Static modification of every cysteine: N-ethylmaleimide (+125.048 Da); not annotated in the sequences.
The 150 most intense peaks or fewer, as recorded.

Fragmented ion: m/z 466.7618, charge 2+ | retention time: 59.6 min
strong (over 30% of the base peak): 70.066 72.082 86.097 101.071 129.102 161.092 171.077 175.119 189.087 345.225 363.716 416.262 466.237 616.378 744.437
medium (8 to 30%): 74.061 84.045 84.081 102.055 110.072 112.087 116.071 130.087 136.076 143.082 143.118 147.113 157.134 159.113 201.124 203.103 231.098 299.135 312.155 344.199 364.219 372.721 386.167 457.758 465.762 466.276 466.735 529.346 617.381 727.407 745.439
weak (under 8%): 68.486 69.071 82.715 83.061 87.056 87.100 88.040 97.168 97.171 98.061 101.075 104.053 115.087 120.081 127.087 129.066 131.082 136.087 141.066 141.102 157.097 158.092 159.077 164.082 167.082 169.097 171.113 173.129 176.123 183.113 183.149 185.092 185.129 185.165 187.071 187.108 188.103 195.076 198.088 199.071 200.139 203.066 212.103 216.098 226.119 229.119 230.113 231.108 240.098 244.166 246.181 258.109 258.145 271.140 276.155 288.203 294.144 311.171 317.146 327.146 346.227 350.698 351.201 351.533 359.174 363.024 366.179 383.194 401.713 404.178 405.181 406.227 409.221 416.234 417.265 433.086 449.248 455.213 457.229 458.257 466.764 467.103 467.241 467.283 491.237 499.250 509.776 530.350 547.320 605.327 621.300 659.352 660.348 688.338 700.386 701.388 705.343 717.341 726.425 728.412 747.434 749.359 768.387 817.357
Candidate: STQSIAGIR
Confidence in the match: almost certain
Mods: none | Chemical formula: C38H69N13O14 | Precursor mass error: +0.4 ppm | Cleavages seen: 7 of 8 | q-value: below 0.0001 | Protein: Nuclear pore complex protein Nup133 (Nup133, Q9VCW3) | Residues: 67-75
Peak annotations: immonium T 74.06 | immonium Q-NH3 84.05 | immonium L/I 86.10 | immonium L/I M+1 87.10 | immonium Q 101.07 | immonium R-NH3 112.09 | int. AG 129.07 | int. GI-CO 143.12 | int. IA-CO 157.13 | y1-NH3 158.09 | a2 161.09 | b2-H2O 171.08 | int. GI 171.11 | int. SI-CO 173.13 | y1 175.12 | y1 M+1 176.12 | int. SI-H2O 183.11 | int. IA 185.13 | int. QS-CO 188.10 | b2 189.09 | int. QS-H2O 198.09 | int. SI 201.12 | int. TQ-H2O 212.10 | int. QS 216.10 | int. TQ 230.11 | y2 288.20 | b3-H2O 299.14 | b3 317.15 | y3 345.23 | y3 M+1 346.23 | y7-H2O^2 363.72 | y7-H2O^2 M+1 364.22 | y7^2 372.72 | b4-H2O 386.17 | b4 404.18 | b4 M+1 405.18 | y4 416.26 | y4 M+1 417.27 | prec-H2O^2 457.76 | prec-H2O^2 M+1 458.26 | prec^2 466.76 | b5-H2O 499.25 | y5 529.35 | y5 M+1 530.35 | y6 616.38 | y6 M+1 617.38 | y7-H2O 726.43 | y7-NH3 727.41 | y7-NH3 M+1 728.41 | y7 744.44 | y7 M+1 745.44

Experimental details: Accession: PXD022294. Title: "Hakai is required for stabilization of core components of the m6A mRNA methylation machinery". Origin (species): Drosophila melanogaster. Sample conditions: strain: S2R+; material: cells; genotype: control knockdown (lacZ dsRNA). The protease here was trypsin. These are HCD spectra acquired on Q Exactive Plus.